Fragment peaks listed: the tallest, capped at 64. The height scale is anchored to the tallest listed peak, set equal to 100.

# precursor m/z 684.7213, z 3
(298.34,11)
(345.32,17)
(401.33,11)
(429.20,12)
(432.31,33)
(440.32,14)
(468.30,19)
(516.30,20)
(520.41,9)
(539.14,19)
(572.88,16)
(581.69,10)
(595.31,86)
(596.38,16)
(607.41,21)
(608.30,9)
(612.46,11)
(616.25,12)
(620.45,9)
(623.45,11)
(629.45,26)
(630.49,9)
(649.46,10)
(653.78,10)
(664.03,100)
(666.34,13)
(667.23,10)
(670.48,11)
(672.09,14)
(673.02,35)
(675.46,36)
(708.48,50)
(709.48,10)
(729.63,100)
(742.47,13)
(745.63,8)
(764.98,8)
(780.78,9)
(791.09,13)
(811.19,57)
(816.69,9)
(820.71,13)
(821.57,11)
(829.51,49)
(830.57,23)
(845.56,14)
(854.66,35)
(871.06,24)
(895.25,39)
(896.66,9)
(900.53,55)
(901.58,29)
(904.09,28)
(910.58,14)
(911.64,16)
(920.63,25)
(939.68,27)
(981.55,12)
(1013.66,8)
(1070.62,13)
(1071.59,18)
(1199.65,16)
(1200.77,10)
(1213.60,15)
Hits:
* VLVTGAAGQIAYSLLYSVAR: high
Chemical formula: C94H154N24O27; Share of listed intensity explained: 58%; Bond coverage: 14 of 19; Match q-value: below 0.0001; Precursor neutral mass: 2051.142 Da
Fragment assignments:
b14-H2O(2+)	664.03
b15(2+)	729.63
y5	595.31
b16(2+)	811.19
y6	708.48
b18-H2O(2+)	895.25
b17(2+)	854.66
b14(2+)	673.02
y4	432.31
b18(2+)	904.09
b19(2+)	939.68
y18(2+)	920.63
y17(2+)	871.06
b13-H2O(2+)	607.41
y9	1071.59
y3	345.32
y5 M+1	596.38
b12(2+)	572.88
b10	910.58
b17-H2O(2+)	845.56
y16(2+)	820.71
b11	981.55
y5(2+)	298.34
b7	612.46
y7	821.57
y6 M+1	709.48

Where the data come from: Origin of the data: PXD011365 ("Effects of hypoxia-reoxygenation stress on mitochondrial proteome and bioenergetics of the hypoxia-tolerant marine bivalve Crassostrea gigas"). Sample from Magallana gigas. Experimental condition: material: gill mitochondria; extract: phosphoprotein-enriched mitochondrial proteins. Digestion: trypsin. MS2 resolution: low (0.5 m/z tolerance).